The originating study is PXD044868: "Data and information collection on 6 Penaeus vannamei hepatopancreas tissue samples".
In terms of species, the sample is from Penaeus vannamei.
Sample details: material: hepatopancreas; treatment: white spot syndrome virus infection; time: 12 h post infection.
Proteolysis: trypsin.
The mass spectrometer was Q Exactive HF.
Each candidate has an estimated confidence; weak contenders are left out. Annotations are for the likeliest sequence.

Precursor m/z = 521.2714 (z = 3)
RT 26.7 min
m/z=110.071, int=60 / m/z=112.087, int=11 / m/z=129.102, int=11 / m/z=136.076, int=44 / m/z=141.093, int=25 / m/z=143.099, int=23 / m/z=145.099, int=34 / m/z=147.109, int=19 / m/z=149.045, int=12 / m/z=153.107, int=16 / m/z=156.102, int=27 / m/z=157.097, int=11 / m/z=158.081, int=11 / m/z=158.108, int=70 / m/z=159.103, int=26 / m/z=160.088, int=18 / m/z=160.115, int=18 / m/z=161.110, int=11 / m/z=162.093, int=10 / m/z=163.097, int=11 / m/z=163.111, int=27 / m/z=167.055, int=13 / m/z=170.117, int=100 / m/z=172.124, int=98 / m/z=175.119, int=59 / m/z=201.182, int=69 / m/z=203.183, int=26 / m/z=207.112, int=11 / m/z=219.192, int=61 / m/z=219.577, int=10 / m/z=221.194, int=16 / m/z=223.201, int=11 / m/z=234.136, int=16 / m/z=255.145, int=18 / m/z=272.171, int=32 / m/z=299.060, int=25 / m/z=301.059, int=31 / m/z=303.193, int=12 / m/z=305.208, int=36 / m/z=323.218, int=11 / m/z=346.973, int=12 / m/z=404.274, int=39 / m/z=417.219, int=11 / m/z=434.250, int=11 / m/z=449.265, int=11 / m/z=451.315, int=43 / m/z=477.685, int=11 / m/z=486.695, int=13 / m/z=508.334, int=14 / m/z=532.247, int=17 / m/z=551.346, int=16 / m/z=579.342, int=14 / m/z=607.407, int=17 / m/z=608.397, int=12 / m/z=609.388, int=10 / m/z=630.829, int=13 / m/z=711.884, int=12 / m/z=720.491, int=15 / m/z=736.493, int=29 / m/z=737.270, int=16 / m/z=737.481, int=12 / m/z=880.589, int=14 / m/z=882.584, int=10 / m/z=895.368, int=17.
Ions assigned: 175.119 [y1], 417.219 [y3], 532.247 [y4], 404.274 [b1], 551.346 [b2], 110.071 [imm H], 112.087 [imm R-NH3]
Hits:
1) (itraq8)-VFIDNHDNQR, weak
Neutral mass: 1560.792 Da